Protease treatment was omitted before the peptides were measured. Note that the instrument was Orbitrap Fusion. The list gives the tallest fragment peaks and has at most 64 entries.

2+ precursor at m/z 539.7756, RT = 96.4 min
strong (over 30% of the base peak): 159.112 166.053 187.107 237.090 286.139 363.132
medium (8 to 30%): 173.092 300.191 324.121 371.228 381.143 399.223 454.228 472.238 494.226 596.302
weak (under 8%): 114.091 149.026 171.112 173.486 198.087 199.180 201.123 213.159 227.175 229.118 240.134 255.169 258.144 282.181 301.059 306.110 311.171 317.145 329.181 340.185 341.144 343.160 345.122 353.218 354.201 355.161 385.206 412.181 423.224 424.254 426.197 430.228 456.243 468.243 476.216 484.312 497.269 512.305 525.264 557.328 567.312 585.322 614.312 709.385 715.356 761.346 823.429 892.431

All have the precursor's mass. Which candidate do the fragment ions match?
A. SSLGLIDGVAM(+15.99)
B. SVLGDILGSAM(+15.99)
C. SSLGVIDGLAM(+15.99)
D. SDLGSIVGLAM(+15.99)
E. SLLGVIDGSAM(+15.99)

Choice B (SVLGDILGSAM(+15.99)).

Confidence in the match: near certain, 99%
Fragment ions: 159.112 a2, 166.053 y1, 171.112 internal-LG, 173.092 y2-CH4SO, 187.107 b2, 199.180 internal-IL-CO, 201.123 internal-DI-CO, 213.159 internal-VL, 227.175 internal-IL, 229.118 internal-DI, 237.090 y2, 240.134 internal-LGS-H2O, 258.144 internal-LGS, 282.181 b3-H2O, 286.139 internal-LGD, 300.191 b3, 306.110 y3-H2O, 317.145 y4-CH4SO, 324.121 y3, 329.181 internal-LGSA, 363.132 y4-H2O, 371.228 internal-ILGS, 381.143 y4, 385.206 internal-VLGD, 399.223 internal-LGDI, 430.228 y5-CH4SO, 454.228 b5-H2O, 472.238 b5, 476.216 y5-H2O, 494.226 y5, 557.328 a6, 567.312 b6-H2O, 585.322 b6, 715.356 y8-CH4SO, 761.346 y8-H2O